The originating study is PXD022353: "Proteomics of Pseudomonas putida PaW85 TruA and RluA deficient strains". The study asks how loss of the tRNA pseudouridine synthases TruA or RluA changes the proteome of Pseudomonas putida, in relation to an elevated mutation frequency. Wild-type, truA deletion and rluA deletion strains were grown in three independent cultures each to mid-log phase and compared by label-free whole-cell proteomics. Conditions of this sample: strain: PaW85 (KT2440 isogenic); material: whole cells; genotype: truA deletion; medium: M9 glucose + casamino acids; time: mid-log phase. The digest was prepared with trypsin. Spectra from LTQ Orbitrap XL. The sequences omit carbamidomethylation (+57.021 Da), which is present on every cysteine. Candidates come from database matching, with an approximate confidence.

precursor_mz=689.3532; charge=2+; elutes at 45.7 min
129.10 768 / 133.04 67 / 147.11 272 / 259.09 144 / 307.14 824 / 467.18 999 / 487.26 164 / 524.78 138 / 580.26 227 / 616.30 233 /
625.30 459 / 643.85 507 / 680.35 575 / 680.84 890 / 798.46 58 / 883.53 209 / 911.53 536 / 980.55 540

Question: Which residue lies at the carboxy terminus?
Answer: Lysine (K).

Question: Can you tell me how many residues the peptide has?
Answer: 11 residues in total.

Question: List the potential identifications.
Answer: KSDRPTLICCK (very high)

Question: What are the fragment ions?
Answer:
| m/z | ion |
|---|---|
| 129.10 | y1-H2O+ |
| 133.04 | C(cam) immonium |
| 147.11 | y1+ |
| 307.14 | y2+ |
| 467.18 | y3+ |
| 487.26 | b4+ |
| 580.26 | y4+ |
| 616.30 | b10++ |
| 625.30 | y10++ |
| 680.35 | parent-H2O++ |
| 680.84 | parent-NH3++ |
| 883.53 | a8+ |
| 911.53 | b8+ |